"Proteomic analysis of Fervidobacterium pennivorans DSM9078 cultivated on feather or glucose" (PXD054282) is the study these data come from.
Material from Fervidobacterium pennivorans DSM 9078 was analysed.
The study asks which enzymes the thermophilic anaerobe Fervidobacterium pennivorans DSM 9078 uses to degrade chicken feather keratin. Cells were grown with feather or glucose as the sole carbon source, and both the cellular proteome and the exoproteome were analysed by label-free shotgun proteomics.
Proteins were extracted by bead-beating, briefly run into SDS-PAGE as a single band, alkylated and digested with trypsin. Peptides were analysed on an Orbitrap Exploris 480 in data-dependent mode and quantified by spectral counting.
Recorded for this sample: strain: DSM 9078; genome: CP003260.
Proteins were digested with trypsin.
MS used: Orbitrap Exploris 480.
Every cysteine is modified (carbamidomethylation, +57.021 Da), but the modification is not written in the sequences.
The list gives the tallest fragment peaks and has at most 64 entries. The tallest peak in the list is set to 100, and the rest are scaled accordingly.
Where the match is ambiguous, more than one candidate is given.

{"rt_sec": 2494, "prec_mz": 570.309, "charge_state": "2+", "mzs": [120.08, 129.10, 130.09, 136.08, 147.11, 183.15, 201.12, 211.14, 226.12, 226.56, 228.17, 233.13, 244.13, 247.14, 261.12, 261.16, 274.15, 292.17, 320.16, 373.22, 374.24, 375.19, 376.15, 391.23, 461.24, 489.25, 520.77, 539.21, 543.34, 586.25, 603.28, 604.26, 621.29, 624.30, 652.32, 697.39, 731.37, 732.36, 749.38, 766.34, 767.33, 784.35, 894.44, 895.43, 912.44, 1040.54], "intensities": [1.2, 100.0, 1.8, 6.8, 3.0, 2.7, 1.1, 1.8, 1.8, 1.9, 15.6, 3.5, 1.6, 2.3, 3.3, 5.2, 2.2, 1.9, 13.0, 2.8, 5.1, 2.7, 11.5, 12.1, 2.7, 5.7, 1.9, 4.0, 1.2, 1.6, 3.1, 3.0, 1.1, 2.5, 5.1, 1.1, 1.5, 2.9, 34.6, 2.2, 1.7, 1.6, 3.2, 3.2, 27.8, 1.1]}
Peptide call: VKYPYDLNK
Confidence: 99%
Modifications: none | Molecular formula: C54H82N12O15 | Calculated monoisotopic mass: 1138.6023 Da | Share of listed intensity explained: 82% | Bond coverage: 6 of 8 | Taxon: Fervidobacterium pennivorans | Observed mass: 1138.603 Da
Peak annotations:
- 129.10: y1-H2O
- 749.38: y6
- 912.44: y7
- 228.17: b2
- 391.23: b3
- 376.15: internal PYD
- 136.08: imm Y
- 261.16: y2
- 374.24: y3
- 539.21: internal YPYD
- 233.13: internal YP-CO
- 261.12: internal YP
- 894.44: y7-H2O
- 895.43: y7-NH3
- 603.28: internal PYDLN
- 147.11: y1
- 732.36: y6-NH3
- 373.22: b3-H2O
- 375.19: y6 2+
- 520.77: y8 2+
- 292.17: internal KY
- 211.14: b2-NH3
- 130.09: y1-NH3
- 244.13: y2-NH3
- 731.37: y6-H2O
- 1040.54: y8